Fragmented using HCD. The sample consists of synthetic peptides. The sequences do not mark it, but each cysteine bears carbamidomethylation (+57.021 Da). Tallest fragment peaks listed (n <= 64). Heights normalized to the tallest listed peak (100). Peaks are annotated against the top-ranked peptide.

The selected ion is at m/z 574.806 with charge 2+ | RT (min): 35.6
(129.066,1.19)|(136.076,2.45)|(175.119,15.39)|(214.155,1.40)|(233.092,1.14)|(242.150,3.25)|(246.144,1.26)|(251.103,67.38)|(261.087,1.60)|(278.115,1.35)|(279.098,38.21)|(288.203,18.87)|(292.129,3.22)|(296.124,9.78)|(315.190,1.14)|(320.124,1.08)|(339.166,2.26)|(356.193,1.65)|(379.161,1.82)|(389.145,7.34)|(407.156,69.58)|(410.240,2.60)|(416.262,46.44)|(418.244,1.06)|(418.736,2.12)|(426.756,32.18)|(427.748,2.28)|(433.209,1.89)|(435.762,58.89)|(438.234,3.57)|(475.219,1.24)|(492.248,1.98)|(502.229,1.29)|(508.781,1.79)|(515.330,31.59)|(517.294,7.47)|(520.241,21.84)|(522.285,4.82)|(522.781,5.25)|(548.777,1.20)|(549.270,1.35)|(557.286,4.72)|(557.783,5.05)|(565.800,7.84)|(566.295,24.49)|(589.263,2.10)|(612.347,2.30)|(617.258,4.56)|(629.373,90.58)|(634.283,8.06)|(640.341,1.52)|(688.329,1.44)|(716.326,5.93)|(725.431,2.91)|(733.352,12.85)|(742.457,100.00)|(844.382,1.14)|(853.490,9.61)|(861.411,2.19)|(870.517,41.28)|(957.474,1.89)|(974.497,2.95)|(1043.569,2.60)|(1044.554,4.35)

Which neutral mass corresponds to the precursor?
1147.597 Da, calculated as (m/z − 1.00728) × 2.

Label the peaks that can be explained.
136.076	imm(Y)
175.119	y1
214.155	int. QL-CO
242.150	int. QL
251.103	a2
261.087	b2-H2O
279.098	b2
288.203	y2
292.129	int. YQ
315.190	y5^2
356.193	int. QLN
379.161	a3
389.145	b3-H2O
407.156	b3
416.262	y3
435.762	y7^2
492.248	a4
502.229	b4-H2O
508.781	y8-NH3^2
515.330	y4
517.294	y8^2
520.241	b4
565.800	precursor-H2O^2
566.295	precursor-NH3^2
612.347	y5-NH3
617.258	b5-NH3
629.373	y5
634.283	b5
716.326	b6-NH3
725.431	y6-NH3
733.352	b6
742.457	y6
844.382	b7-NH3
853.490	y7-NH3
861.411	b7
870.517	y7
957.474	b8-NH3
974.497	b8

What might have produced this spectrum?
DYQLNVQLR
Chance of being right: 0.99
Close rivals: none in contention

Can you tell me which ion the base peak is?
m/z 742.457, ion y6, the last 6 residues (LNVQLR), charge 1+.

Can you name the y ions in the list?
y1, y2, y3, y4, y5, y6, y7 and y8.